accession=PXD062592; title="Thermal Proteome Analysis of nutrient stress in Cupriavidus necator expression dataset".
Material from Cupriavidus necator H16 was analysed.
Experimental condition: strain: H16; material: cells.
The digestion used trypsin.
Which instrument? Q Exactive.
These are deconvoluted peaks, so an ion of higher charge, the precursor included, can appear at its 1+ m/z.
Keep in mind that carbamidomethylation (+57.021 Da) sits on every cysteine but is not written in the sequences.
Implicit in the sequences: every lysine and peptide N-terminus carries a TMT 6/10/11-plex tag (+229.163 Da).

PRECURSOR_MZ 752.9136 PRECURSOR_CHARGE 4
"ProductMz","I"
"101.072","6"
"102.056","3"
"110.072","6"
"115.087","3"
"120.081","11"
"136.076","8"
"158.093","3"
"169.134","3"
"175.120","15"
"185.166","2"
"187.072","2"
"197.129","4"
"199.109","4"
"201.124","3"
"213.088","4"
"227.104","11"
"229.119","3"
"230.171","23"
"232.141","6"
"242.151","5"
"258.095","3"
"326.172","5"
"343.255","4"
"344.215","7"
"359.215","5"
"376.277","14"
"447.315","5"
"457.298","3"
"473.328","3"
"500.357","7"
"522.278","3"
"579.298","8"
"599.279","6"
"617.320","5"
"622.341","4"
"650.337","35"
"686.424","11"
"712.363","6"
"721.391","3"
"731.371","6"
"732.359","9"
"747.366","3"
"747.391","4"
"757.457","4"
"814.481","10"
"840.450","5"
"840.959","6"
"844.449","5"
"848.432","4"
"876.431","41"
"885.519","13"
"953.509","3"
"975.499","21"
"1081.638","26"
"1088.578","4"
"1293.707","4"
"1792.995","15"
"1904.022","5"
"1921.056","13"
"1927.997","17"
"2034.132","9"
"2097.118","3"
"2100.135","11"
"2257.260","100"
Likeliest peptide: EYGAPEVLQLTERPDPVAGAGEVLIR
Probability correct: 99%
Runners-up: none close
Modifications: only the fixed ones; Elemental formula: C131[13C]4H219N34[15N]O42; Calculated mass: 3007.6181 Da; Matched intensity: 63%; Order taken from the database: T11-R13, P14-D15, P16-V17, G21-E22, V23-I25
Marked peaks: {"101.072": "imm(Q)", "102.056": "imm(E)", "136.076": "imm(Y)", "158.093": "y1-NH3", "169.134": "int. PV-CO", "175.120": "y1", "187.072": "int. GE", "197.129": "int. PV", "199.109": "int. PE-CO", "201.124": "int. EV-CO", "213.088": "int. PD", "227.104": "int. PE", "229.119": "int. EV", "230.171": "tag ion", "242.151": "int. LQ", "326.172": "int. PEV", "359.215": "b1", "500.357": "y4", "522.278": "b2", "579.298": "b3", "622.341": "a4", "650.337": "b4", "686.424": "y6", "747.391": "b5", "757.457": "y7", "814.481": "y8", "840.450": "y16++", "840.959": "y16++ iso1", "848.432": "a6", "876.431": "b6", "885.519": "y9", "975.499": "b7", "1081.638": "y11", "1088.578": "b8", "1293.707": "y13", "1792.995": "y17", "1904.022": "y18-NH3", "1921.056": "y18", "1927.997": "b15", "2034.132": "y19"}